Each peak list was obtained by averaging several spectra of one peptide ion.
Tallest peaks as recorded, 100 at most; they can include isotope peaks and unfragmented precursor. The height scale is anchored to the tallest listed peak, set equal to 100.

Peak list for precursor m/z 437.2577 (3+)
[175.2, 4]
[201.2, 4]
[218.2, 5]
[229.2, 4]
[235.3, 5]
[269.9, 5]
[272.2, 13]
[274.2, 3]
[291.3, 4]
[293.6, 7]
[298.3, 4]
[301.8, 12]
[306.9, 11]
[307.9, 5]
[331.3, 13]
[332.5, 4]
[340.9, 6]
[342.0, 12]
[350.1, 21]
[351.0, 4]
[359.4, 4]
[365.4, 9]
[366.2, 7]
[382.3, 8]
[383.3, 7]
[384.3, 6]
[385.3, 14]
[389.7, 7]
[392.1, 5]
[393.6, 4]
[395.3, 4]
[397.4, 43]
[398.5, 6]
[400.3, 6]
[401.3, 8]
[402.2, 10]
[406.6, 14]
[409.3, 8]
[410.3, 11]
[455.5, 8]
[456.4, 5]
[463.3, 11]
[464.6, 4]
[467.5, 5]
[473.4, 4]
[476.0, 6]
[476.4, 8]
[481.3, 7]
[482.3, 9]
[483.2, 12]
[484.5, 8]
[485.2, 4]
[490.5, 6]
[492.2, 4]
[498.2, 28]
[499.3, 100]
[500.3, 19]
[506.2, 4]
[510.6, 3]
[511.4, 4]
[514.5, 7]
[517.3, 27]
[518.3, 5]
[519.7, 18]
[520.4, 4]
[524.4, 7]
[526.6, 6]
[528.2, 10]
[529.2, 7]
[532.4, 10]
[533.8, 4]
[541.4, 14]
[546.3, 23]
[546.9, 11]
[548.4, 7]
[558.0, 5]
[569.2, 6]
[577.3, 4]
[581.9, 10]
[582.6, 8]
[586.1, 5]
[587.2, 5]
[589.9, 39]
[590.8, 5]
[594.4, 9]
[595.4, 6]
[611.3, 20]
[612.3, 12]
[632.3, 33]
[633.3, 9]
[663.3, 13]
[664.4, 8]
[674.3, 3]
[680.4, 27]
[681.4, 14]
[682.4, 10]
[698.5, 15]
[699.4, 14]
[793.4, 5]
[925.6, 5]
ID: NNLGVISLNLPR - 0.99
Elemental formula: C57H100N18O17; Bonds covered: 8 of 11
Ion assignments: 175.2 = y1, 229.2 = b2, 272.2 = y2, 342.0 = b3 or y6-NH3²⁺, 350.1 = y6²⁺ or b7²⁺, 385.3 = y3, 397.4 = b8-H2O²⁺, 406.6 = y7²⁺ or b8²⁺, 463.3 = b9²⁺, 482.3 = y4-NH3, 498.2 = b5, 499.3 = y4, 500.3 = y4+i, 519.7 = b10²⁺, 541.4 = y10²⁺, 594.4 = y5-H2O or b6-NH3, 611.3 = b6, 680.4 = b7-H2O, 681.4 = b7-H2O+i, 698.5 = b7, 925.6 = b9

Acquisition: The sample was taken from Escherichia coli. How were the ions fragmented? By CID. The fragment scans are low resolution (about ±0.5 m/z).